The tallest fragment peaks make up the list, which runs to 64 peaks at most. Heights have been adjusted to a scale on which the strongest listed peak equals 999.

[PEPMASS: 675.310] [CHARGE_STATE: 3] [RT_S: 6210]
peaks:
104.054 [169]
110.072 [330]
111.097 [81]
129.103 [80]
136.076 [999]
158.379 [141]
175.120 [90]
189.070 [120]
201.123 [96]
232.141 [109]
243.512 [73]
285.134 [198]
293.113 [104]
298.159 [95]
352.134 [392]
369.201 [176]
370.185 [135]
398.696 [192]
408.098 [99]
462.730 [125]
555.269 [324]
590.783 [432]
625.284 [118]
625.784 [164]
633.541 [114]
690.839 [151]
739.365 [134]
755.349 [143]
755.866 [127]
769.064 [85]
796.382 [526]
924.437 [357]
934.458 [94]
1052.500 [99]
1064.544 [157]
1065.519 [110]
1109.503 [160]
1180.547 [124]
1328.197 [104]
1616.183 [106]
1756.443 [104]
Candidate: MGYYETVAGGAGAGPSWHGR
How sure: 99%
Modifications: none
Chemical formula: C89H126N26O27S
Monoisotopic mass: 2022.9006 Da
Explained intensity: 74%
Bond coverage: 14 of 19
Protein: 5-oxoprolinase (OPLAH, O14841)
Protein positions: 1114-1133
Precursor neutral mass: 2022.908 Da
Annotated peaks: 104.054 = M immonium | 110.072 = H immonium | 136.076 = Y immonium | 175.120 = y1+ | 189.070 = b2+ | 201.123 = int TV | 232.141 = y2+ | 293.113 = int YE | 352.134 = b3+ | 369.201 = y3+ | 370.185 = y6++ | 398.696 = y7++ | 462.730 = y9++ | 555.269 = y4+ | 590.783 = y13++ | 625.284 = y5-NH3+ | 690.839 = y15++ | 739.365 = y6+ | 755.349 = y16++ | 796.382 = y7+ | 924.437 = y9+ | 1052.500 = y11+ | 1109.503 = y12+ | 1180.547 = y13+

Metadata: The material is from Homo sapiens. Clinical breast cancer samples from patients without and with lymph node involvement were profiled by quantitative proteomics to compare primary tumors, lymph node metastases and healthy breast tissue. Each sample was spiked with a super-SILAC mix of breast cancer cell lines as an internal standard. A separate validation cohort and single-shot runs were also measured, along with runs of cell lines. Peptide fragmentation: HCD.